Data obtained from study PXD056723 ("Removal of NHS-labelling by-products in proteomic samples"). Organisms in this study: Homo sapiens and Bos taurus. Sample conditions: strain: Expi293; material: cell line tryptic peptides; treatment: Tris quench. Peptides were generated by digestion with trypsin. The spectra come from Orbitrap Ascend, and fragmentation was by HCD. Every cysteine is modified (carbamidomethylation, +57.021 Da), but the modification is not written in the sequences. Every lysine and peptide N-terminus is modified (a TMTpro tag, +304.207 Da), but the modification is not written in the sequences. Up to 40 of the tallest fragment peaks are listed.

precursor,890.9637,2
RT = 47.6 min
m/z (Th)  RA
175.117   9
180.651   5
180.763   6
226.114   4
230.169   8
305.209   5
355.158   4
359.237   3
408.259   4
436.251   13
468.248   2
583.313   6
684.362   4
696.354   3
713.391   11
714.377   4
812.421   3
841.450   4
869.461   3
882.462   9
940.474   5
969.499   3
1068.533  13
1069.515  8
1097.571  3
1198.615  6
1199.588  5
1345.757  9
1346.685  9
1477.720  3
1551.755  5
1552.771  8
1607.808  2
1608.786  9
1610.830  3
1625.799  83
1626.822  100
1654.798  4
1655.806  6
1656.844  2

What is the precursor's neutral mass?
1779.913 Da, obtained as 2 × (m/z − 1.00728).

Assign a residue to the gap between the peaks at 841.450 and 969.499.
Gap of 128.049 observed, consistent with residue mass 128.059 for glutamine (Q).

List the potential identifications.
MFTQQQPQELAR
Chance of being right: 0.99

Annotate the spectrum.
175.117  y1
305.209  cleaved tag
355.158  int(PQE)
359.237  y3
408.259  a1
436.251  b1
583.313  b2
684.362  b3
696.354  y6-NH3
713.391  y6
812.421  b4
841.450  y7
882.462  precursor-NH3^2
940.474  b5
969.499  y8
1068.533  b6
1097.571  y9
1198.615  y10

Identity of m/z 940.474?
The signal at m/z 940.474 is annotated b5: the first 5 residues (MFTQQ), charge 1+.

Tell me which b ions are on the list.
b1, b2, b3, b4, b5 and b6.

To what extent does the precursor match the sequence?
The error is -7.5 ppm relative to the theoretical m/z of 890.9704.